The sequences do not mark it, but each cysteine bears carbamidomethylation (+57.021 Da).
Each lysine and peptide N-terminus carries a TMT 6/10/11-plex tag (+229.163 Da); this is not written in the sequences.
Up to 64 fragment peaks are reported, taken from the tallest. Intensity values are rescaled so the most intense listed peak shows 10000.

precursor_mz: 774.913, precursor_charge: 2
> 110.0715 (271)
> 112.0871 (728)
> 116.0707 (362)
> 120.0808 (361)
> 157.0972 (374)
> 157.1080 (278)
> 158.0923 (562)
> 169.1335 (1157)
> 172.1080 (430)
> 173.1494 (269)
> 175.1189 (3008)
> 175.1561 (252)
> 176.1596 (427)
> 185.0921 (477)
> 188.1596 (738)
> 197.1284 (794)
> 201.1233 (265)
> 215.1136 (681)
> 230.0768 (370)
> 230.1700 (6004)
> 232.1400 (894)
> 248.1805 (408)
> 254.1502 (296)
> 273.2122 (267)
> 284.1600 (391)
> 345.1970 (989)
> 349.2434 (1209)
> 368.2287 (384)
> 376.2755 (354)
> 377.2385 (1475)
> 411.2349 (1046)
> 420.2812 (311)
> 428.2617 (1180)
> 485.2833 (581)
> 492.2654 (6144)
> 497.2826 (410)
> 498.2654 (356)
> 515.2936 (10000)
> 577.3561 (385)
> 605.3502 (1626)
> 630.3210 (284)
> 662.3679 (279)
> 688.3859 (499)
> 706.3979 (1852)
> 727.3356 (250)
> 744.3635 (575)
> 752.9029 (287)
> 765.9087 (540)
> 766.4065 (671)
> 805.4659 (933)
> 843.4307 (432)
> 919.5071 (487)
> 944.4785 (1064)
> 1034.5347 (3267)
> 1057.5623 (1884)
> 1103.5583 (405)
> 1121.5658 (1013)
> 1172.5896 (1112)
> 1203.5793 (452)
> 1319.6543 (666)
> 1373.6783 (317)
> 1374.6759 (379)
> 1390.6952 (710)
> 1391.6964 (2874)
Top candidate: FDITVNDSPVGR (confidence 0.99)
Mods: only the fixed ones | Formula: C65[13C]4H110N17[15N]O22 | Monoisotopic mass: 1547.8147 Da | Intensity explained: 82% | Bond coverage: 10 of 11 | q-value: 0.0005 | Protein's organism: Oreochromis niloticus | Measured neutral mass: 1547.811 Da | Specificity: one end was not made by the enzyme | Order not fixed by the main ion series: P9-V10
Fragment annotation: {"112.0871": "imm. R-NH3", "120.0808": "imm. F", "157.0972": "internal VG", "157.1080": "y1-H2O", "158.0923": "y1-NH3", "169.1335": "internal PV-CO", "175.1189": "y1", "185.0921": "internal SP", "197.1284": "internal PV", "201.1233": "internal TV", "215.1136": "y2-NH3", "230.0768": "internal ND", "230.1700": "intact tag", "232.1400": "y2", "254.1502": "internal PVG", "284.1600": "internal SPV", "349.2434": "a1", "377.2385": "b1", "411.2349": "y4-NH3", "428.2617": "y4", "492.2654": "b2", "497.2826": "y5-H2O", "498.2654": "y5-NH3", "515.2936": "y5", "577.3561": "a3", "605.3502": "b3", "630.3210": "y6", "688.3859": "b4-H2O", "706.3979": "b4", "727.3356": "y7-NH3", "744.3635": "y7", "765.9087": "precursor-H2O++", "766.4065": "precursor-NH3++", "805.4659": "b5", "843.4307": "y8", "919.5071": "b6", "944.4785": "y9", "1034.5347": "b7", "1057.5623": "y10", "1103.5583": "b8-H2O", "1121.5658": "b8", "1172.5896": "y11"}

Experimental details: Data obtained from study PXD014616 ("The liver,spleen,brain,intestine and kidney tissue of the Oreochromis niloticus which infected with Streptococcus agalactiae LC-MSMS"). Organism: Oreochromis niloticus niloticus. Recorded for this sample: fraction: 10. Enzyme: trypsin. Peptides were fragmented with HCD and the spectra were recorded on Q Exactive.